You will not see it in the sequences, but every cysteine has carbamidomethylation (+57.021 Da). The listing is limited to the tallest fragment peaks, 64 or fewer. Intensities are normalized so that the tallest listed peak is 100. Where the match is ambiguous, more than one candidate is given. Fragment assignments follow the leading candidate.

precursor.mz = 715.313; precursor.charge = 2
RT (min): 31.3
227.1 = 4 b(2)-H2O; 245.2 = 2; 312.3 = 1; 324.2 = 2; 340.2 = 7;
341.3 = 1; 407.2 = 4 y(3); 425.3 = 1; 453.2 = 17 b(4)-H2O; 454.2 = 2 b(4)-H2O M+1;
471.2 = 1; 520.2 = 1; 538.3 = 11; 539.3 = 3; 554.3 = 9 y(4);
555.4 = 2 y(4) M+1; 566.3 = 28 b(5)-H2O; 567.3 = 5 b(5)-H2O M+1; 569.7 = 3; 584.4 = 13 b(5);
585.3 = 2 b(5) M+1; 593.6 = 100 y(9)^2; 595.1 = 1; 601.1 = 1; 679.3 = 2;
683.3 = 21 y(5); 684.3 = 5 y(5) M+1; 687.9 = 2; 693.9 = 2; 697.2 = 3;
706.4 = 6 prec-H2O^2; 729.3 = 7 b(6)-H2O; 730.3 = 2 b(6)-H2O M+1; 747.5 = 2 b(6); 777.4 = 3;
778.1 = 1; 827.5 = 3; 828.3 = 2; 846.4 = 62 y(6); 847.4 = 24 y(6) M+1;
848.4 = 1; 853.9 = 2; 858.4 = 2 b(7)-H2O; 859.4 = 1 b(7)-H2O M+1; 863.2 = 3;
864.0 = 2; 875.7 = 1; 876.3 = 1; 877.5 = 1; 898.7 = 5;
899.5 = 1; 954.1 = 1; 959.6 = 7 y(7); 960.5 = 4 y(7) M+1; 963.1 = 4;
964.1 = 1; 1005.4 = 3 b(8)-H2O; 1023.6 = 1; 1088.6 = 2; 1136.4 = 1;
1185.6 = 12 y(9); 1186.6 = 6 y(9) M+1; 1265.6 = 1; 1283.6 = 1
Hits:
* EDPEIYEFMEK, 99%
Molecular formula: C64H92N12O23S
Monoisotopic mass: 1428.6119 Da
Intensity explained: 80%
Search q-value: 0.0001
Measured neutral mass: 1428.611 Da
Order not shown by the fragments: E1-D2, P3-E4, M9-K11

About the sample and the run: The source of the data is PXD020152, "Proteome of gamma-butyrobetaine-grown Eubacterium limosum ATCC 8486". The sample originates from Eubacterium limosum. The peptides result from digestion with trypsin. Data were collected on Orbitrap Fusion. The fragment scans are low resolution (about ±0.5 m/z).